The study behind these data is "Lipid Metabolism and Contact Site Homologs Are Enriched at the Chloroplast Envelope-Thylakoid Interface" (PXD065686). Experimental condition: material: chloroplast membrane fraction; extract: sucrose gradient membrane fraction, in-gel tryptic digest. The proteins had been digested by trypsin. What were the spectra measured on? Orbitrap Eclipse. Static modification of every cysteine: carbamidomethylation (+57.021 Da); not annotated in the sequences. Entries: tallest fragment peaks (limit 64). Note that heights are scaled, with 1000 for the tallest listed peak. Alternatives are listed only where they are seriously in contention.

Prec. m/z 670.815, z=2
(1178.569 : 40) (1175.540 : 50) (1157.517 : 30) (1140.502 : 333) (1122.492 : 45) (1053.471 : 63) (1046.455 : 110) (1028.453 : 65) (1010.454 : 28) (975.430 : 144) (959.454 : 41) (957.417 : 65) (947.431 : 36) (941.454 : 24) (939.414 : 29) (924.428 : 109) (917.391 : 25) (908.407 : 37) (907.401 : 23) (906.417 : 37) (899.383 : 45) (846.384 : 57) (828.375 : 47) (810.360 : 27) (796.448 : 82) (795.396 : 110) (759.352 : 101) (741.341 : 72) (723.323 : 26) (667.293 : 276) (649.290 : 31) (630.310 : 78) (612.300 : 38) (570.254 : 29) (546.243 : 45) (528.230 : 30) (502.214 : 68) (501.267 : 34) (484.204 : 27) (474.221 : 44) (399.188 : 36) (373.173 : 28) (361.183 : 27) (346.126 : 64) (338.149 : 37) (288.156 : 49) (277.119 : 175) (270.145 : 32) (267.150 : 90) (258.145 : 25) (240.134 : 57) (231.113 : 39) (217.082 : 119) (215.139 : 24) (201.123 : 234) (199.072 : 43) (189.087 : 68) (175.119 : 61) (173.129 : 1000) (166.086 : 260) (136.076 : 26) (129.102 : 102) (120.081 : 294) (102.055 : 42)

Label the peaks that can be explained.
y1 +F	166.086
y6	667.293
y7 +K	795.396
y8 +E	924.428
y9 +E	1053.471
y10 +S	1140.502
b2 +SL	201.123
b3 +S	288.156
b5 +EE	546.243
b11	1175.540
y2-H2O	277.119
y6-H2O	649.290
y8-H2O	906.417
y8-NH3	907.401
y10-H2O	1122.492
b3-H2O	270.145
b4-H2O	399.188
b5-H2O	528.230
b9-H2O	941.454
a2	173.129
internal-TS	189.087
internal-SE-H2O	199.072
internal-SE	217.082
internal-EK-H2O	240.134
internal-EK	258.145
internal-SEE	346.126
internal-PTSS	373.173
internal-SEEK	474.221
internal-PTSSE	502.214
Imm-E	102.055
Imm-F	120.081

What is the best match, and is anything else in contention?
SLSEEKPTSSEF [99%]

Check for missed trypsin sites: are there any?
No missed cleavages.

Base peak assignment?
Peak at m/z 173.129, assigned a2: the first 2 residues (SL), charge 1+, minus CO.